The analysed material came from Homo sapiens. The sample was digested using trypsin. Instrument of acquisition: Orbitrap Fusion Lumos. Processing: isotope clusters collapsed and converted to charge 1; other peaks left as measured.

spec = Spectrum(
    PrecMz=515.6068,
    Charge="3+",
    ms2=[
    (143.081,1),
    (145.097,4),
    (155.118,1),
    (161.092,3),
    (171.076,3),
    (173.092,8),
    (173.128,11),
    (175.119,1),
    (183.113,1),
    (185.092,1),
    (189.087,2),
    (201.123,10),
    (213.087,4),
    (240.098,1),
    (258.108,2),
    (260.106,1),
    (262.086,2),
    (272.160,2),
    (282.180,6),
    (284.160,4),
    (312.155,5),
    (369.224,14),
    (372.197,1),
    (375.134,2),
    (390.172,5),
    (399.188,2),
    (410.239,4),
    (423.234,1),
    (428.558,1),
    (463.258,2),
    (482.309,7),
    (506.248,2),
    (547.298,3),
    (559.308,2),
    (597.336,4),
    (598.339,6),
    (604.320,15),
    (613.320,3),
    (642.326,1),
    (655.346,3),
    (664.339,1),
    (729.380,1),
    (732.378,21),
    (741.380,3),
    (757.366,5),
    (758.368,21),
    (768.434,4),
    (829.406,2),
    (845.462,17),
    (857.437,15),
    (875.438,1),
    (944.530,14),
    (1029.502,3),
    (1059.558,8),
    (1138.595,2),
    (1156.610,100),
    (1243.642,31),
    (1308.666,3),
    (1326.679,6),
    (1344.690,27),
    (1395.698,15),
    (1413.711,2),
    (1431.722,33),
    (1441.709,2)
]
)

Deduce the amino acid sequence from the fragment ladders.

The uncharged mass of the precursor at m/z 515.6068 (3+) is 1543.799 Da.

y series, reading in from the C-terminus, initial value water plus a proton (19.018):
y ion 282.180: +263.162 = an unread stretch
y ion 410.239: +128.059 = Q
y ion 547.298: +137.059 = H
y ion 604.320: +57.022 = G
y ion 732.378: +128.058 = Q
y ion 845.462: +113.084 = L/I
y ion 944.530: +99.068 = V
y ion 1059.558: +115.028 = D
y ion 1156.610: +97.052 = P
y ion 1243.642: +87.032 = S
y ion 1344.690: +101.048 = T
y ion 1431.722: +87.032 = S
What is left from the last y ion to MH+: 113.08 = L/I

Combined: LSTSPDVLQGHQ{263.162}. These steps give only the mass of each gap. Any L could be I.

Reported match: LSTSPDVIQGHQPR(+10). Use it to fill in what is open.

263.162 Da is PR(+10), whose residues add up to 263.162.
Calculated mass 1543.798 Da; observed 1543.799 Da.

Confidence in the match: near certain, 99%
Explained peaks: {"161.092": "internal-ST-28", "171.076": "internal-ST-18", "173.128": "a2", "183.113": "b2-18", "185.092": "internal-SP", "189.087": "internal-ST", "201.123": "b2", "213.087": "internal-PD", "282.180": "y2", "284.160": "b3-18", "312.155": "internal-PDV", "399.188": "internal-SPDV", "410.239": "y3", "423.234": "y7(2+)", "547.298": "y4", "604.320": "y5", "613.320": "y11-18(2+)", "664.339": "y12-17(2+)", "732.378": "y6", "845.462": "y7", "944.530": "y8", "1059.558": "y9", "1138.595": "y10-18", "1156.610": "y10", "1243.642": "y11", "1326.679": "y12-18", "1344.690": "y12", "1413.711": "y13-18", "1431.722": "y13"}